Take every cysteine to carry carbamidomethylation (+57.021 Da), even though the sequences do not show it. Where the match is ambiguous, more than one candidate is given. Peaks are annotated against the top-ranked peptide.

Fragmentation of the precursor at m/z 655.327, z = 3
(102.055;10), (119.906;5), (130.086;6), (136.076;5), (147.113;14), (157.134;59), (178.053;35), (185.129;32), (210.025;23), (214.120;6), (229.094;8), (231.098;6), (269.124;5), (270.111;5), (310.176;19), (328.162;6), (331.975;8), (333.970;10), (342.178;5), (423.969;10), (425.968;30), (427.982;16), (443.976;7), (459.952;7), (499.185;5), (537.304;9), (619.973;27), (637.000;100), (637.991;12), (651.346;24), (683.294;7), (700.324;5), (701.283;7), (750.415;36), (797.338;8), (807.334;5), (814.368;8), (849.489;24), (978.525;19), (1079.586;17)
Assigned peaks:
147.113: y1+
310.176: y2+
537.304: y4+
651.346: y5+
750.415: y6+
849.489: y7+
978.525: y8+
185.129: b2+
700.324: b8+
814.368: b9+
130.086: y1-NH3+
683.294: b8-NH3+
797.338: b9-NH3+
157.134: a2+
214.120: VN internal
229.094: NN internal
231.098: TE internal
328.162: VNN internal
342.178: NNI internal
102.055: immonium E
136.076: immonium Y
Assignment: ALADNSGANATEVVNNIYK (0.99)
Share of listed intensity explained: 49%; Bonds covered: 10 of 18; Residues the ladder does not order: A1-L2, A3-A8, A10-T11, N16-I17

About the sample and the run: Digestion of the proteins employed trypsin. The mass spectrometer used was Q Exactive, with HCD as the fragmentation method.